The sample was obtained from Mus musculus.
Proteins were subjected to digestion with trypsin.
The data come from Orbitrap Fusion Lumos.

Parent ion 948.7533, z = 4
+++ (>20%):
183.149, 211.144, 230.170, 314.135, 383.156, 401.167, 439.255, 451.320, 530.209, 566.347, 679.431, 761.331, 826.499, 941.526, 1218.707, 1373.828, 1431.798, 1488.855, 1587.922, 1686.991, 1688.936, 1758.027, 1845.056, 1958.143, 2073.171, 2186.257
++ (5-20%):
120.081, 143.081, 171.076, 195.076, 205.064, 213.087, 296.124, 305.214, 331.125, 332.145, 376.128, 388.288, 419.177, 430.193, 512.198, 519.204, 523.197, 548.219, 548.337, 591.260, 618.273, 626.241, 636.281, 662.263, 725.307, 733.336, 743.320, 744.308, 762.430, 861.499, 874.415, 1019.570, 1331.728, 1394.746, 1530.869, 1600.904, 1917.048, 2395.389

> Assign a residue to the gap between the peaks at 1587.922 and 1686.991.
For a gap of 99.069, the match is valine (V), with residue mass 99.068.

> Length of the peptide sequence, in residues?
Its length is 29 residues.

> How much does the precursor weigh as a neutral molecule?
The calculation (m/z − 1.00728) × 4 returns 3790.984 Da.

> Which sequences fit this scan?
[Acetyl]-TSTSENVLFGM[Oxidation]GNPLLDISAVVDK[TMTpro]DFLDK[TMTpro]
Confidence in the match: 99%
Lower-ranked matches: n/a

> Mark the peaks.
m/z 120.08: F immonium
m/z 183.15: internal PL-CO
m/z 205.06: internal GM[Oxidation]
m/z 211.14: internal PL
m/z 213.09: b2-H2O
m/z 305.21: intact tag
m/z 314.14: b3-H2O
m/z 331.13: internal SEN
m/z 332.15: b3
m/z 376.13: internal GM[Oxidation]GN
m/z 401.17: b4-H2O
m/z 419.18: b4
m/z 430.19: internal SENV
m/z 439.26: internal PLLD
m/z 451.32: y1
m/z 530.21: b5-H2O
m/z 548.22: b5
m/z 548.34: y2-H2O
m/z 566.35: y2
m/z 662.26: b6
m/z 679.43: y3
m/z 733.34: a7
m/z 743.32: b7-H2O
m/z 744.31: b7-NH3
m/z 761.33: b7
m/z 762.43: internal VDK[TMTpro]D
m/z 826.50: y4
m/z 874.42: b8
m/z 941.53: y5
m/z 1373.83: y6
m/z 1488.86: y7
m/z 1587.92: y8
m/z 1686.99: y9
m/z 1758.03: y10
m/z 1845.06: y11
m/z 1958.14: y12
m/z 2073.17: y13
m/z 2186.26: y14

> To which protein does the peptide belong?
Isoform 2 of Adenosine kinase (Adk, P55264-2), residues 2 to 30.

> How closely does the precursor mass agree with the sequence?
Against the calculated m/z of 948.7532, the error is +0.1 ppm.

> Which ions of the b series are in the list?
b3, b4, b5, b6, b7 and b8.